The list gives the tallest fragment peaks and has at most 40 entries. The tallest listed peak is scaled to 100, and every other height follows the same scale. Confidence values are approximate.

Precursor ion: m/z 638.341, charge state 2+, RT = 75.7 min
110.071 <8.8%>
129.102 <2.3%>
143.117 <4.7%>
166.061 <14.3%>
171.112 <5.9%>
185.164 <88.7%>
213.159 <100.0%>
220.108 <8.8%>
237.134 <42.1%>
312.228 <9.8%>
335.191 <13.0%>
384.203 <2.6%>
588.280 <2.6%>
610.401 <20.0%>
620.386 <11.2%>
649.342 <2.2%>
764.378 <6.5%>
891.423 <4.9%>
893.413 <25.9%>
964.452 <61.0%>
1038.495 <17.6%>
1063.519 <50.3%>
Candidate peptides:
#1 VLVAEDNSISTK	0.99
Modified residues: none
Molecular formula: C54H94N14O21
Matched intensity: 74%
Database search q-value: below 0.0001
Organism: Pseudomonas putida
Precursor neutral mass: 1274.667 Da
Matched peaks: y1-H2O (129.102); int(VA-CO) (143.117); int(VA) (171.112); a2 (185.164); b2 (213.159); b3 (312.228); y3 (335.191); y6 (649.342); y7 (764.378); y8 (893.413); y9 (964.452); y10 (1063.519)

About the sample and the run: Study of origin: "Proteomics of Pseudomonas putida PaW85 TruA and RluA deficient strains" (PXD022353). Sample: Pseudomonas putida KT2440. Conditions of this sample: strain: PaW85 (KT2440 isogenic); material: whole cells; genotype: rluA deletion; medium: M9 glucose + casamino acids; time: mid-log phase. The proteins were cleaved with trypsin. These spectra were measured on LTQ Orbitrap XL.